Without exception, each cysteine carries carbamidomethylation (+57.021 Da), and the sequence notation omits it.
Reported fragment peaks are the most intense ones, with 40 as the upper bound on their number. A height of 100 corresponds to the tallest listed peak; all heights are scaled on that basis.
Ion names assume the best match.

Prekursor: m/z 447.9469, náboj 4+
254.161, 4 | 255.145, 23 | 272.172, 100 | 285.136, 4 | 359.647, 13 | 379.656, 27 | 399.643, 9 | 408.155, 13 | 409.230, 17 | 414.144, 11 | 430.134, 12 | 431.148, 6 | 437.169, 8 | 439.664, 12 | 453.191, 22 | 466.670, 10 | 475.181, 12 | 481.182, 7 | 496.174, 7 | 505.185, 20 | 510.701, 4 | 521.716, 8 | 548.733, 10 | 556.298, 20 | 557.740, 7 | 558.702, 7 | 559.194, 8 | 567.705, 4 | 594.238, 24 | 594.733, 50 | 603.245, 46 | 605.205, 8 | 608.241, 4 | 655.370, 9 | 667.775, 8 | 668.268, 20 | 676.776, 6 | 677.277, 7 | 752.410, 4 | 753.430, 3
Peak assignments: 272.172 is y2 +PR | 409.230 is y3 +H | 556.298 is y4 +F | 655.370 is y5 +V | 254.161 is y2-H2O | 255.145 is y2-NH3
Assignment: QGFDFLCMPVFHPR and a calcium ion in place of two protons (+37.947 Da), position not fixed by the fragments
Estimated probability: 0.40

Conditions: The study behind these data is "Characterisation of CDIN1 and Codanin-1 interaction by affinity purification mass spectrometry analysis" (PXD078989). organism=Homo sapiens. Sample conditions: strain: HUDEP-2. Enzyme used for proteolysis: trypsin. Instrument used: Q Exactive. Fragmentation used: HCD.